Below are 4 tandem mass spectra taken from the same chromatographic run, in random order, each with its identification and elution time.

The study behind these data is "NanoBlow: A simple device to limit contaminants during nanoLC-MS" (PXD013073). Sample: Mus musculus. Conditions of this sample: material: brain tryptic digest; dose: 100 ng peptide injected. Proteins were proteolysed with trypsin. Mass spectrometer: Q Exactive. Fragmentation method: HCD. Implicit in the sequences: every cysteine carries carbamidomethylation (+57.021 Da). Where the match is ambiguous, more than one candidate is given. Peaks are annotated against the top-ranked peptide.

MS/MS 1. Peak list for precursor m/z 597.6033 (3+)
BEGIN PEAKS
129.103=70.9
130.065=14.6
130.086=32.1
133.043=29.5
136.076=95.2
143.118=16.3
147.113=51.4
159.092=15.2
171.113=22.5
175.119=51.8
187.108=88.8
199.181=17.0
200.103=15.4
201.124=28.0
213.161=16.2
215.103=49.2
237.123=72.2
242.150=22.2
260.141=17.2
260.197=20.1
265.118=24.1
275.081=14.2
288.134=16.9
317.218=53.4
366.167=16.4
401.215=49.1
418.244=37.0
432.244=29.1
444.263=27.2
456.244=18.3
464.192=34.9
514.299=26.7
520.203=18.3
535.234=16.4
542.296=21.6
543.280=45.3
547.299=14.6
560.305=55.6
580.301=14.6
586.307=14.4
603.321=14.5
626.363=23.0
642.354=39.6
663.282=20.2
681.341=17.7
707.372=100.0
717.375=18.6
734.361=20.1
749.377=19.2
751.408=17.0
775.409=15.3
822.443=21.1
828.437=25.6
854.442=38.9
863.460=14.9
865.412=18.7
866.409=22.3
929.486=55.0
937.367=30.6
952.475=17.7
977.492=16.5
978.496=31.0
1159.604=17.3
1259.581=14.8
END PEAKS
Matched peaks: 147.113 y1 | 260.197 y2 | 317.218 y3 | 432.244 y4 | 560.305 y5 | 707.372 y6 | 854.442 y7 | 464.192 b3 | 535.234 b4 | 663.282 b5 | 937.367 b7 | 129.103 y1-H2O | 130.086 y1-NH3 | 542.296 y5-H2O | 543.280 y5-NH3 | 133.043 C(cam) immonium | 136.076 Y immonium
Assignment: YYHAQCNFFQDGLK
Estimated confidence: confident
RT: 54.3 min

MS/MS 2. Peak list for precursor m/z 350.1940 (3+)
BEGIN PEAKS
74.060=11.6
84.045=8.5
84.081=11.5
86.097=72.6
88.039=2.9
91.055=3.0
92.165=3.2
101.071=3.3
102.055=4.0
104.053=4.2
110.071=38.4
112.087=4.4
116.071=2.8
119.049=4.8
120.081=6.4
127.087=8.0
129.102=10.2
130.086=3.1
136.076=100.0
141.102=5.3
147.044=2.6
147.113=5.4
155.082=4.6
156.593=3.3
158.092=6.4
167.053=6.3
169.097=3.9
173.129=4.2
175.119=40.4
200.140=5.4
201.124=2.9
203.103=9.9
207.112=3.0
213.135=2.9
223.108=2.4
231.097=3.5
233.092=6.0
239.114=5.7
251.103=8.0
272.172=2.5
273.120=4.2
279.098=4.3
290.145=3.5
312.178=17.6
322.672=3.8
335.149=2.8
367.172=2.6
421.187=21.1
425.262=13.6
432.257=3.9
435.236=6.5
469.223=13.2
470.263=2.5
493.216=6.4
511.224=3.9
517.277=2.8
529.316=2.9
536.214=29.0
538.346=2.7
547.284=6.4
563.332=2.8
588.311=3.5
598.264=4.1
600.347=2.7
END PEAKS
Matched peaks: 175.119 y1 | 312.178 y2 | 156.593 y2++ | 425.262 y3 | 213.135 y3++ | 538.346 y4 | 239.114 b2 | 367.172 b3 | 511.224 b5 | 158.092 y1-NH3 | 493.216 b5-H2O | 273.120 int QGS | 74.060 T immonium | 84.045 Q-NH3 immonium | 86.097 L/I immonium | 101.071 Q immonium | 110.071 H immonium | 112.087 R-NH3 immonium
Assignment: HTQGSLLHR
Estimated confidence: confident
RT: 13.5 min

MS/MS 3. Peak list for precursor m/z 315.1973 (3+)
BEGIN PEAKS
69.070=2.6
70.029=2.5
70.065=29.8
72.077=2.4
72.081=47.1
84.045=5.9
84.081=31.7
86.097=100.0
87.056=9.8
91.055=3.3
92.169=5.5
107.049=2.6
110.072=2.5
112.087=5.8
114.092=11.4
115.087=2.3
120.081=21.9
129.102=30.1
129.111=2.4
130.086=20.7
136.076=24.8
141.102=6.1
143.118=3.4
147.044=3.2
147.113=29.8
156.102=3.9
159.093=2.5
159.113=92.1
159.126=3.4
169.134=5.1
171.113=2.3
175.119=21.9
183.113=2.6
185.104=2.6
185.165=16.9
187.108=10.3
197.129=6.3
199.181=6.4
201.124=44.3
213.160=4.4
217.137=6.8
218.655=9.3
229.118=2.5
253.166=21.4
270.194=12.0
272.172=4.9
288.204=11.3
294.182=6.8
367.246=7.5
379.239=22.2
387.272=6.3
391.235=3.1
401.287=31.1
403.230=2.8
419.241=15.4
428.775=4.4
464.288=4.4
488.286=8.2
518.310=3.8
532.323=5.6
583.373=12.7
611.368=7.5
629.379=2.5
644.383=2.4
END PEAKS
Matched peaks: 147.113 y1 | 294.182 y2 | 391.235 y3 | 488.286 y4 | 644.383 y5 | 379.239 y6++ | 428.775 y7++ | 187.108 b2 | 129.102 y1-H2O | 130.086 y1-NH3 | 159.113 a2 | 185.165 int VI-CO | 213.160 int VI | 270.194 int IR | 367.246 int IRP | 70.065 P immonium | 72.081 V immonium | 84.081 K-NH3 immonium | 86.097 L/I immonium | 112.087 R-NH3 immonium | 120.081 F immonium
Assignment: SVIRPPFK
Estimated confidence: confident
RT: 38.9 min

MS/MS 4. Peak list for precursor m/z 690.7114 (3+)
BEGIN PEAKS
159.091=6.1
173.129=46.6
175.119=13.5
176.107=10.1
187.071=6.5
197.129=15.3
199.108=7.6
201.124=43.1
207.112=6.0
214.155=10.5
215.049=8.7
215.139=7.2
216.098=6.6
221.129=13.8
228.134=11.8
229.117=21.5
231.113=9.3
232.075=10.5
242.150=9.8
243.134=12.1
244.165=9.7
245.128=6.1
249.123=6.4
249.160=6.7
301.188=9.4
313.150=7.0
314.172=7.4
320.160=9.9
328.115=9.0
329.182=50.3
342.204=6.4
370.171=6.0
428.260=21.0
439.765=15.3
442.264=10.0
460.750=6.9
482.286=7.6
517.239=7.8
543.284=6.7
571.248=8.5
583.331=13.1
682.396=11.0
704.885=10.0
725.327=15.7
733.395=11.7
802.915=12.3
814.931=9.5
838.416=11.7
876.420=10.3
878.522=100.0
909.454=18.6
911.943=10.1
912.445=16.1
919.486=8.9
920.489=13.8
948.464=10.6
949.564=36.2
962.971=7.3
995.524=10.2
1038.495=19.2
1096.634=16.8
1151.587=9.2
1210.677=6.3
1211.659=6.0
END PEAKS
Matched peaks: 175.119 y1 | 482.286 y4 | 583.331 y5 | 682.396 y6 | 878.522 y8 | 439.765 y8++ | 949.564 y9 | 1096.634 y10 | 1210.677 y11 | 704.885 y13++ | 733.395 y14++ | 814.931 y15++ | 201.124 b2 | 329.182 b3 | 442.264 b4 | 173.129 a2 | 301.188 a3 | 197.129 int PV | 199.108 int PT | 214.155 int QL-CO | 216.098 int TN | 228.134 int VQ | 242.150 int QL | 313.150 int PTN | 370.171 int GPTN
Assignment: TVQLYGPTNFAPVVTHVAR
Estimated confidence: confident
Likely interfering peptide: EVIEAIAECAFK, charge 2, m/z 690.35; its peaks: 229.117 b2 | 342.204 b3 | 725.327 y6 | 838.416 y7 | 909.454 y8 | 1038.495 y9
RT: 74.9 min